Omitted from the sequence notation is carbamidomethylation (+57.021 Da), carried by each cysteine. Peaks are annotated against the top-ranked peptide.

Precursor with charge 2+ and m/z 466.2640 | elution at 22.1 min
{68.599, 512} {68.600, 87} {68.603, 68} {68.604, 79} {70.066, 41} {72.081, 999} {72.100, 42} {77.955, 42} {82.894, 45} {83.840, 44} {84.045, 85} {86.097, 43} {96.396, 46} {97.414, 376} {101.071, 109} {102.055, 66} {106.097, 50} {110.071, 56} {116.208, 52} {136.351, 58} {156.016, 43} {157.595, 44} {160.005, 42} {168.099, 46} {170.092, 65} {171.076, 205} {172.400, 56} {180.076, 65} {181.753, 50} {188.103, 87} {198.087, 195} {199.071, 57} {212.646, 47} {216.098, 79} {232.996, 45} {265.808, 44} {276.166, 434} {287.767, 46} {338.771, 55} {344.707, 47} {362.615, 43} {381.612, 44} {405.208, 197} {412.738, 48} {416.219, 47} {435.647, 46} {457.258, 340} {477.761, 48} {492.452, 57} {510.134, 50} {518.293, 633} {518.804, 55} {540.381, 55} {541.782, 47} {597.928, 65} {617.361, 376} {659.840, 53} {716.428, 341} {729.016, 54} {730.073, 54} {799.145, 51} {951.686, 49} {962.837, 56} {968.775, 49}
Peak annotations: immonium V (72.081); immonium E-H2O (84.045); immonium L/I (86.097); a1 (101.071); immonium E (102.055); a2 (188.103); b2-H2O (198.087); b2-NH3 (199.071); b2 (216.098); y2 (276.166); y3 (405.208); p-H2O(2+) (457.258); y4 (518.293); y5 (617.361); y6 (716.428)
Leading candidate: QSVVLETR
Estimated confidence: 0.99
Calculated monoisotopic mass: 930.5134 Da | Error: +0.0 ppm | Backbone bonds with an ion: 5 of 7 | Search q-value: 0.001 | Measured neutral mass: 930.513 Da | Stretches of unproven order: Q1-S2, T7-R8

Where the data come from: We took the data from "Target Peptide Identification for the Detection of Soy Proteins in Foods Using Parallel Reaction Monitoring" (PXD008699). The specimen is from Glycine max. Soy ingredients extracted in 50 mM Tris-HCl pH 8.6 with 6 M urea, 20 mM DTT, 1% PVPP; in-solution trypsin digestion, C18 spin column cleanup; LC-MS/MS top 10 data-dependent acquisition on Q Exactive Plus Orbitrap. Conditions of this sample: material: seed (soy ingredient); extract: Tris-HCl urea DTT PVPP buffer, tryptic digest. Cleaved with trypsin. Fragmentation technique: HCD.